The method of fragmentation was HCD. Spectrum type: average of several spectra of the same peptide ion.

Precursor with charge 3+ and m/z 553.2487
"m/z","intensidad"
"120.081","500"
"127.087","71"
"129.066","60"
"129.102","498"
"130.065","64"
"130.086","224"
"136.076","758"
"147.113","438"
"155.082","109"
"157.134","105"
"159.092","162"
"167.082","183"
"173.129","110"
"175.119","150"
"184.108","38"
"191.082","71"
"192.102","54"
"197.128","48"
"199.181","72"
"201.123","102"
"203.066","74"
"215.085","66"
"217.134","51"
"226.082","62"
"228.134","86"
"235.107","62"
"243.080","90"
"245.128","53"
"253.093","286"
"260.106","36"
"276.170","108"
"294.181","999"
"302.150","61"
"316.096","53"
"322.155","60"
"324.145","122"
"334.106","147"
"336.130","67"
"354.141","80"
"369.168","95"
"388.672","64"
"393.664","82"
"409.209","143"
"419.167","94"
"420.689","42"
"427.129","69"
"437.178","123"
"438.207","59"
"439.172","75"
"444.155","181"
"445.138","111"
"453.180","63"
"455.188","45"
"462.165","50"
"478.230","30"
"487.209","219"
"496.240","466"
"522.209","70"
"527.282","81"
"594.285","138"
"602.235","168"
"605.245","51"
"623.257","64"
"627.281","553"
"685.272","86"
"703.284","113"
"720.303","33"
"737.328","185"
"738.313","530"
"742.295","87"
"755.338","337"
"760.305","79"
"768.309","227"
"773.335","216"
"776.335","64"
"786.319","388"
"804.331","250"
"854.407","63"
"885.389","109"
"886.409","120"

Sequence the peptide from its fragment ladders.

Precursor: m/z 553.2487; charge: 3+; neutral mass: 1656.724 Da.

y series, read from the C-terminus, beginning at water plus a proton (19.018):
y1 147.113: +128.095 = K
y2 294.181: +147.068 = F
y3 409.209: +115.028 = D
y4 496.240: +87.031 = S
y5 627.281: +131.041 = M
y6 755.338: +128.057 = Q
y7 854.407: +99.069 = V
How far from the last y ion to MH+? 803.32 = a stretch of undetermined residues

b series from the N-terminal end, starting value H+ (1.007):
b? 487.209: +486.202 = a stretch of undetermined residues
b? 602.235: +115.026 = D
b? 703.284: +101.049 = T
b? 804.331: +101.047 = T

Sequence with mass gaps: [gap 486.202]DTTVQMSDFK.

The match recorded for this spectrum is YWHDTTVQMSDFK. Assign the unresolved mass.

The gap of 486.202 is YWH, calculated 486.202.
The peptide's calculated mass is 1656.724 Da.

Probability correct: 0.99
Identified fragments:
- 147.113: y1
- 294.181: y2
- 409.209: y3
- 496.240: y4
- 627.281: y5
- 755.338: y6
- 854.407: y7
- 478.230: y8 2+
- 487.209: b3
- 602.235: b4
- 703.284: b5
- 804.331: b6
- 129.102: y1-H2O
- 130.086: y1-NH3
- 276.170: y2-H2O
- 737.328: y6-H2O
- 738.313: y6-NH3
- 369.168: y6-H2O 2+
- 685.272: b5-H2O
- 786.319: b6-H2O
- 393.664: b6-H2O 2+
- 885.389: b7-H2O
- 322.155: a2
- 776.335: a6
- 173.129: TV-CO internal
- 201.123: TV internal
- 203.066: SD internal
- 228.134: VQ internal
- 253.093: HD internal
- 260.106: QM internal
- 316.096: MSD-H2O internal
- 324.145: WH internal
- 334.106: MSD internal
- 336.130: HDT-H2O internal
- 354.141: HDT internal
- 439.172: WHD internal
- 455.188: HDTT internal
- 462.165: QMSD internal
- 120.081: immonium F
- 136.076: immonium Y
- 159.092: immonium W